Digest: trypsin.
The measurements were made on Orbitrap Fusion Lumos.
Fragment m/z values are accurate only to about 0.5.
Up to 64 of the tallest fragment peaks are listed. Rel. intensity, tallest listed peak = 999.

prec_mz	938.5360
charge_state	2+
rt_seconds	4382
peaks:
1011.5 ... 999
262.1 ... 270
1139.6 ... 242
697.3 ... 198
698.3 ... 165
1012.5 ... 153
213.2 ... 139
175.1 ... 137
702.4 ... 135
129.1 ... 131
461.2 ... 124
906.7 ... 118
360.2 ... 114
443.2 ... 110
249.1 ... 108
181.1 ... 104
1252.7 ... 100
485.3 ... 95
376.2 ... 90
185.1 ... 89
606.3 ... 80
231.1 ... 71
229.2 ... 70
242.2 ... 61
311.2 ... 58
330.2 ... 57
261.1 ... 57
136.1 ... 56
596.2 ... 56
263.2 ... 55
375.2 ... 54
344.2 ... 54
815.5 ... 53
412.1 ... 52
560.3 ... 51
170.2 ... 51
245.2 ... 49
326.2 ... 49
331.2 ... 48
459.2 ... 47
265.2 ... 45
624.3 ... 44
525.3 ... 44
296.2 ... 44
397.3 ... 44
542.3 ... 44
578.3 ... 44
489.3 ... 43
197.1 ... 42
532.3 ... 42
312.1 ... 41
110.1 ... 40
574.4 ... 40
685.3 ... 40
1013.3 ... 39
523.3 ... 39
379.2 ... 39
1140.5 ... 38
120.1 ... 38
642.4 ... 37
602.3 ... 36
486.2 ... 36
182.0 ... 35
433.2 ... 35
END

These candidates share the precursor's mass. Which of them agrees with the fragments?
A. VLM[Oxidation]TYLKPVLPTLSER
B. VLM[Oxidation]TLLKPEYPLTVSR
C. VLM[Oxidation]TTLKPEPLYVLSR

Answer: A (VLM[Oxidation]TYLKPVLPTLSER). Matches (b and y ions) = 10 for A, 7 for B and 8 for C.

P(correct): 99%
Fragment assignments:
1011.5 → y9
1139.6 → y10
1012.5 → y9 13C
213.2 → b2
175.1 → y1
702.4 → y6
461.2 → b4
360.2 → b3
443.2 → b4-H2O
1252.7 → y11
185.1 → a2
606.3 → b5-H2O
136.1 → immonium Y
596.2 → a5
815.5 → y7
624.3 → b5
685.3 → y6-NH3
1140.5 → y10 13C
433.2 → a4